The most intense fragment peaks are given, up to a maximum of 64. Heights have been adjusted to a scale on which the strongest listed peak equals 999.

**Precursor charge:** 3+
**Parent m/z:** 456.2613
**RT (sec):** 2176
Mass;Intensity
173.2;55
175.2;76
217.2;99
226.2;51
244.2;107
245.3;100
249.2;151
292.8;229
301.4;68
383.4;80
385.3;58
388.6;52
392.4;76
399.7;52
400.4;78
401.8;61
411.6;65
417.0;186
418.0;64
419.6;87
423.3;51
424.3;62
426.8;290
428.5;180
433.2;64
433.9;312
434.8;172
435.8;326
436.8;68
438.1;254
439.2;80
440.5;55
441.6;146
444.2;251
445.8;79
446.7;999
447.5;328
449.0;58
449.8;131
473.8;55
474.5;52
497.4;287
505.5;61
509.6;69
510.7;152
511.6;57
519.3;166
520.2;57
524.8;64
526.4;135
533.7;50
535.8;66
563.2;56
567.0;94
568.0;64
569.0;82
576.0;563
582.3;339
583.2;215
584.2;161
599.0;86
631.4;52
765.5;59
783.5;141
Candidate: DTIRPSISPVPGK
How sure: 0.99
Modified residues: none | Theoretical neutral mass: 1365.7616 Da | Mass error: +0.3 ppm | Bonds covered: 7 of 12 | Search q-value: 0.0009 | Order taken from the database: D1-T2, P5-I7, V10-P11, G12-K13
Matched peaks: 217.2 (b2), 249.2 (y5^2), 292.8 (y6^2), 392.4 (b7^2), 400.4 (y4), 426.8 (b8-18^2), 435.8 (b8^2), 441.6 (y9^2), 497.4 (y5), 519.3 (y10^2), 567.0 (y11-18^2), 576.0 (y11^2), 582.3 (b11^2), 783.5 (b7)

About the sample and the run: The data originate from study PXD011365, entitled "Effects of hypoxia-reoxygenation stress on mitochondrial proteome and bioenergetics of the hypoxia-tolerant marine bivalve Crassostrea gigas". Sample organism: Magallana gigas. Experimental condition: material: gill mitochondria. Digestion protease: trypsin. Frag. method: CID. Fragments were measured at unit resolution, so match them within 0.5 m/z.